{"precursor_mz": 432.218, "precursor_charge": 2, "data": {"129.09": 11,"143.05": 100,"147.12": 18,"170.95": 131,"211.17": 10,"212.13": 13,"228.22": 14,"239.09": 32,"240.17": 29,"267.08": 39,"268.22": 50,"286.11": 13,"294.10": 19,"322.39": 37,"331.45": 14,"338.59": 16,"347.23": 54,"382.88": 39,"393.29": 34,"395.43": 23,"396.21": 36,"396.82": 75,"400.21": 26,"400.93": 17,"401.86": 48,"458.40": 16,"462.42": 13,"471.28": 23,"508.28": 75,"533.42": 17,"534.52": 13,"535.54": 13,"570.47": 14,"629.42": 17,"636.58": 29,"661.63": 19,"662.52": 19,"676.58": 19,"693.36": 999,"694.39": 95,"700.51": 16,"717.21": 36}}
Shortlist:
1. AVGQDVM(ox)K, probability 99%
Bond coverage: 5 of 7
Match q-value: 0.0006
Source protein: Signal recognition particle protein (ffh, P37105)
Position in protein: 60-67
Organism: Bacillus subtilis
Measured neutral mass: 862.421 Da
Peak labels:
- y3+, 393.29
- y4+, 508.28
- y6+, 693.36
- y6++, 347.23
- y7++, 396.82
- b2+, 170.95
- b5+, 471.28
- b7+, 717.21
- a2+, 143.05
- y6+ isotope, 694.39

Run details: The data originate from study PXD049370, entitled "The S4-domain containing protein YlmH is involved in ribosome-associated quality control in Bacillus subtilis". The specimen is from Bacillus subtilis subsp. subtilis str. 168. The sample: strain: 168; material: cells; medium: LB; extract: anti-FLAG affinity pull-down, in-gel tryptic digest. Proteolysis was carried out with trypsin. The instrument in this experiment was Q Exactive Plus. The fragment scans are low resolution (about ±0.5 m/z).